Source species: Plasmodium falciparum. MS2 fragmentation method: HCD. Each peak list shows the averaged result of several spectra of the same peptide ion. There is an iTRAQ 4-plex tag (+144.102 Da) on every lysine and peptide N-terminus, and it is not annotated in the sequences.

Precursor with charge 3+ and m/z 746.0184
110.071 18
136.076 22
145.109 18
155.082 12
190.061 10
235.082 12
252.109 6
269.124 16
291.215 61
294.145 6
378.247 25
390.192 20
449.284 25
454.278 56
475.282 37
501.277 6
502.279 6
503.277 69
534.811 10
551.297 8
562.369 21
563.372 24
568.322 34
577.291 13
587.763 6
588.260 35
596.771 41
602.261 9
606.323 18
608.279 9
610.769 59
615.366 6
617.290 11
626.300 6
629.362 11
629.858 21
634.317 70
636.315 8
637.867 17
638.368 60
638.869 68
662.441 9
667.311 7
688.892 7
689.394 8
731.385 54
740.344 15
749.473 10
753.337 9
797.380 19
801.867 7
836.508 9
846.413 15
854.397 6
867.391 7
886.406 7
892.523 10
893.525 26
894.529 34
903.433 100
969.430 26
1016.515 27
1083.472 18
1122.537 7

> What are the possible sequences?
1) MNLMYGDNHLGDYNYK - 99%

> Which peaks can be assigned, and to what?
291.215 [y1], 454.278 [y2], 568.322 [y3], 731.385 [y4], 846.413 [y5], 903.433 [y6], 1016.515 [y7], 577.291 [y8^2], 801.867 [y12^2], 867.391 [y13^2], 390.192 [b2], 503.277 [b3], 634.317 [b4], 797.380 [b5], 854.397 [b6], 969.430 [b7], 1083.472 [b8], 610.769 [b9^2], 667.311 [b10^2], 753.337 [b12^2], 551.297 [y3-NH3], 886.406 [y6-NH3], 617.290 [b4-NH3], 602.261 [b9-NH3^2], 475.282 [a3], 606.323 [a4], 740.344 [prec-NH3^3], 252.109 [int(NH)], 110.071 [imm(H)], 136.076 [imm(Y)], 145.109 [tag ion]

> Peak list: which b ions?
b2, b3, b4, b5, b6, b7, b8, b9, b10 and b12.

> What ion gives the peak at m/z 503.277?
It is b3 at m/z 503.277: the first 3 residues (MNL), charge 1+.